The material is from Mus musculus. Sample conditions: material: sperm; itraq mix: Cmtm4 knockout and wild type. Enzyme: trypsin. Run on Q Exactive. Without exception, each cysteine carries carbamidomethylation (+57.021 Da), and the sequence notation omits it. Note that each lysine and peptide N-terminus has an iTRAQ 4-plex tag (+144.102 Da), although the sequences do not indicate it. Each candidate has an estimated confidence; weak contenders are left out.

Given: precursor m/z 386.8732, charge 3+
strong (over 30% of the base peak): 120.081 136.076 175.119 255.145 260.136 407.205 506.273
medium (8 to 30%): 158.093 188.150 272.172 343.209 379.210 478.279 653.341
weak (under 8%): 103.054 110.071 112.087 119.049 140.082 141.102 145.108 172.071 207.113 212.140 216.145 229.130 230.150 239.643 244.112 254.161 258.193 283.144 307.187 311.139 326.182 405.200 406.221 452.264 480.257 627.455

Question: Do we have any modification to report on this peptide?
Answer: No, none.

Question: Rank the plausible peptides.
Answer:
  DFVFYAPR (99%)

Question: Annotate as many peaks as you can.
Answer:
immonium R-NH3 112.087
immonium F 120.081
immonium Y 136.076
intact tag 145.108
y1-NH3 158.093
y1 175.119
y2-H2O 254.161
y2-NH3 255.145
b1 260.136
y2 272.172
internal-FY-CO 283.144
internal-FY 311.139
y3-NH3 326.182
y3 343.209
a2 379.210
b2 407.205
a3 478.279
b3 506.273
b4 653.341

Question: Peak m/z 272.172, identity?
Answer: The identity of the m/z 272.172 peak is y2: the last 2 residues (PR), charge 1+.